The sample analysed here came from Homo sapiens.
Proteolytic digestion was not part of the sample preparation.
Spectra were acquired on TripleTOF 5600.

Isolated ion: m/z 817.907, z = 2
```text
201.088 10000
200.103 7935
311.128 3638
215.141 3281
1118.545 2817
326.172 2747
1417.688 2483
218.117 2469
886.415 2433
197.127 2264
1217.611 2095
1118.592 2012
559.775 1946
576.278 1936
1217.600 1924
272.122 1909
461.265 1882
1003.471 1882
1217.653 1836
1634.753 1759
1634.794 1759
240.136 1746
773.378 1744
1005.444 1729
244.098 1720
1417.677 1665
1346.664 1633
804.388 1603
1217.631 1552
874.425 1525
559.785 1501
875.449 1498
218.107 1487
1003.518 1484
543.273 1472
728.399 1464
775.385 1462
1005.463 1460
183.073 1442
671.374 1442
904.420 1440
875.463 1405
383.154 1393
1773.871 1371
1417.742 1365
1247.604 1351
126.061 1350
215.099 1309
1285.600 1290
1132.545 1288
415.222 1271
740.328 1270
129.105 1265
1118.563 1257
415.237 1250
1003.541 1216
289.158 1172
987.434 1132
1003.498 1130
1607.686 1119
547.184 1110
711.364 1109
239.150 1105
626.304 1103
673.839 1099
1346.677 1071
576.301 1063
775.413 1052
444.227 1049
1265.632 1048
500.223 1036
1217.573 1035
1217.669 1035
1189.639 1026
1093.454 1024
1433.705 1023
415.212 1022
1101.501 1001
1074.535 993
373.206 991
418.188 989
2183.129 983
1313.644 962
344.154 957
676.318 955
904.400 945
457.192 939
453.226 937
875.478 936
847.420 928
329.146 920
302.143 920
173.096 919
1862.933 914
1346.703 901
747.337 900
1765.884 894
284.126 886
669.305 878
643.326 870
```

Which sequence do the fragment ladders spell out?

Precursor m/z 817.907 at 2+ works out to 1633.799 Da neutral mass.

The b ions, taken from the N-terminus, build up from a proton (1.007):
b2 215.141: +214.134 = a gap that fits L/I + T (order open)
b4 415.222: +200.081 = a gap that fits A + E, or C + P (order open)
b5 543.273: +128.051 = Q
b6 671.374: +128.101 = K
b7 728.399: +57.025 = G
b8 875.463: +147.064 = F
b9 1003.518: +128.055 = Q
b10 1118.545: +115.027 = D
b11 1217.611: +99.066 = V
b12 1346.664: +129.053 = E
b13 1417.688: +71.024 = A
Between the last b ion and the whole peptide (MH+ - H2O): 199.11 = a gap that fits A + Q (order open)

These steps get as far as <214.134><200.081>QKGFQDVEA<199.11>, leaving the gaps open.

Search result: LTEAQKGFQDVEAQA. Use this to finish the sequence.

The gap of 214.134 is LT, calculated 214.132.
The gap of 200.081 is EA, calculated 200.080.
The gap of 199.11 is QA, calculated 199.096.
Its calculated mass is 1633.795 Da, and the precursor gives 1633.799.

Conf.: firm, 99%
What each peak is: 197.127 = b2-H2O+, 200.103 = y2-H2O+, 201.088 = y2-NH3+, 215.141 = b2+, 218.117 = y2+, 272.122 = y3-NH3+, 326.172 = b3-H2O+, 329.146 = internal EAQ, 415.222 = b4+, 418.188 = y4+, 543.273 = b5+, 559.775 = b10++, 671.374 = b6+, 673.839 = b12++, 711.364 = b7-NH3+, 728.399 = b7+, 773.378 = b14++, 875.463 = b8+, 1003.518 = b9+, 1074.535 = y10-H2O+, 1101.501 = b10-NH3+, 1118.545 = b10+, 1217.611 = b11+, 1346.664 = b12+, 1417.688 = b13+, 1634.794 = precursor+